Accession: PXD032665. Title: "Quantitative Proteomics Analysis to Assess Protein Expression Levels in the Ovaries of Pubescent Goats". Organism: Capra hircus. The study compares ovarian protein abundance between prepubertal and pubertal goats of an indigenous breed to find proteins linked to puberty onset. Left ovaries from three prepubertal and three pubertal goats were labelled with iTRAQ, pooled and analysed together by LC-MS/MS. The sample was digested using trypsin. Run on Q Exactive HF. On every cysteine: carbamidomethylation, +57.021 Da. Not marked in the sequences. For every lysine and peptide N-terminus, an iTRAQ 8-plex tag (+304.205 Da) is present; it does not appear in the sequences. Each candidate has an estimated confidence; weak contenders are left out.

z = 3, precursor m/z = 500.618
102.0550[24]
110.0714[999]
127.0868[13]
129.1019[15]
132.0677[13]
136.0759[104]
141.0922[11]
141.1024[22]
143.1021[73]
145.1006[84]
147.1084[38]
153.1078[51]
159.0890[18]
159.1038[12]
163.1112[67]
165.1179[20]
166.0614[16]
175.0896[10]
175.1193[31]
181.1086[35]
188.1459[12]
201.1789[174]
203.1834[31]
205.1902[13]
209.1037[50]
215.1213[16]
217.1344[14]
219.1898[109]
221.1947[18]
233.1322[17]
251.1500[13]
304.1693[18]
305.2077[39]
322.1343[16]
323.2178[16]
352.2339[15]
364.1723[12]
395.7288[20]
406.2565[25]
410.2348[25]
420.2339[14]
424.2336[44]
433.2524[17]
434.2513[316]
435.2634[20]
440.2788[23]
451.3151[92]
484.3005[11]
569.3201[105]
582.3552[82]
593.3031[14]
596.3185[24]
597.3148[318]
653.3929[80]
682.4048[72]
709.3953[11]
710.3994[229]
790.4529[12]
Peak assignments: 451.3151 (y1 +K), 582.3552 (y2 +M), 653.3929 (y3 +A), 790.4529 (y4 +H), 395.7288 (y4++), 434.2513 (b1 +E), 597.3148 (b2 +Y), 710.3994 (b3 +L), 424.2336 (b4++ +H), 406.2565 (a1), 569.3201 (a2), 682.4048 (a3), 181.1086 (int. HA-CO), 209.1037 (int. HA), 251.1500 (int. LH), 102.0550 (immonium E), 110.0714 (immonium H), 136.0759 (immonium Y)
ID: EYLHAMK (secure, 99%)
Modified residues: only the fixed ones; Chemical formula: C54[13C]14H110N16[15N]2O17S; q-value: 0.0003; Taxon: Capra hircus; Neutral mass: 1498.832 Da; Stretches of unproven order: none